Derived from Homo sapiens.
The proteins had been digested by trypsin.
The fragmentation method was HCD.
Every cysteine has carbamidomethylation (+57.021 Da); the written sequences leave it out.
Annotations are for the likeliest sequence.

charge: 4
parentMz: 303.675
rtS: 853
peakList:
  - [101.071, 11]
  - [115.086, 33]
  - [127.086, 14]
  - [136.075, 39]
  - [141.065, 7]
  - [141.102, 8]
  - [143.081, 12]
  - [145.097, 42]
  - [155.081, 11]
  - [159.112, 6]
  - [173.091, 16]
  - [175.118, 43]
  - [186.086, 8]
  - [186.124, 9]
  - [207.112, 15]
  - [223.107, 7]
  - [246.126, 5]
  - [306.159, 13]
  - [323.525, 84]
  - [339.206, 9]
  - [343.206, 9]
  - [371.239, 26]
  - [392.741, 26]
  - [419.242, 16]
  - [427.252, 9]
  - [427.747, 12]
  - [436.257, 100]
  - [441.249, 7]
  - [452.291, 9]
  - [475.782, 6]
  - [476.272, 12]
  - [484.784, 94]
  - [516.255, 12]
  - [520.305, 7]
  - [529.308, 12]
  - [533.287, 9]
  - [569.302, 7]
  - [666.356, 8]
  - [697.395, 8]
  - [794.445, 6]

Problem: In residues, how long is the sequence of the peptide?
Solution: Length: 11 residues.

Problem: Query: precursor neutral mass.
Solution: 1210.671 Da, i.e. (m/z − 1.00728) × 4.

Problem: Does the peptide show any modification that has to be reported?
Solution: Modifications to report: none.

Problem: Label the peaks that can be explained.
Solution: 115.086 = internal AA-CO | 143.081 = internal AA | 145.097 = a2 | 155.081 = b2-H2O | 173.091 = b2 | 175.118 = y1 | 323.525 = y8+++ | 343.206 = y5++ | 392.741 = y6++ | 427.252 = y7-H2O++ | 427.747 = y7-NH3++ | 436.257 = y7++ | 475.782 = y8-H2O++ | 476.272 = y8-NH3++ | 484.784 = y8++ | 520.305 = y9++ | 529.308 = y4 | 666.356 = b7-NH3

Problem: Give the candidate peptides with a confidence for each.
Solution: TAAPSVRPEKR
Confidence: 0.99